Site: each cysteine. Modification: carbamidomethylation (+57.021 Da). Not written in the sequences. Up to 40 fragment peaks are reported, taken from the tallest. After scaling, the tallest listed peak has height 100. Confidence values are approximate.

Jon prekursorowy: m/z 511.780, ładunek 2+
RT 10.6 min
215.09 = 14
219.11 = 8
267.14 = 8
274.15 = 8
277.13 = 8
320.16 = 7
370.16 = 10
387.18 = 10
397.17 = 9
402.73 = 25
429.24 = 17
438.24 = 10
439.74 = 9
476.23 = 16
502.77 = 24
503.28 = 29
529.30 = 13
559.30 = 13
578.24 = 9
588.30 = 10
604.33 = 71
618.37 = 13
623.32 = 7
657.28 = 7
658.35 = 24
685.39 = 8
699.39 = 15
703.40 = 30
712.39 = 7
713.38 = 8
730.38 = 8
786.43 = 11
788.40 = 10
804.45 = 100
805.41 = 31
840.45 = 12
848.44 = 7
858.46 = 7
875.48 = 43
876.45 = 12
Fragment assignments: b2 at 219.11 | b3 at 320.16 | y7^2 at 402.73 | y8-H2O^2 at 429.24 | y8^2 at 438.24 | y4 at 476.23 | prec-H2O^2 at 502.77 | prec-NH3^2 at 503.28 | y5 at 604.33 | b6-H2O at 658.35 | y6-H2O at 685.39 | y6 at 703.40 | y7-H2O at 786.43 | b7-NH3 at 788.40 | y7 at 804.45 | b7 at 805.41 | y8-NH3 at 858.46 | y8 at 875.48 | b8 at 876.45
Call: FATVKEEAK [0.99]
Mods: none
Backbone bonds with an ion: 7 of 8
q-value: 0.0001
Order taken from the database: none

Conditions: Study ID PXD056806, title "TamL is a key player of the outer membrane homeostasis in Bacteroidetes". The sample analysed here came from Flavobacterium johnsoniae. Outer membrane or OMV proteins digested by FASP with trypsin; nanoLC (C18 Aurora 25 cm, 60 min gradient) on timsTOF Pro with DDA-PASEF. Sample details: medium: CYE medium. The protease here was trypsin. Instrument for these spectra: timsTOF Pro.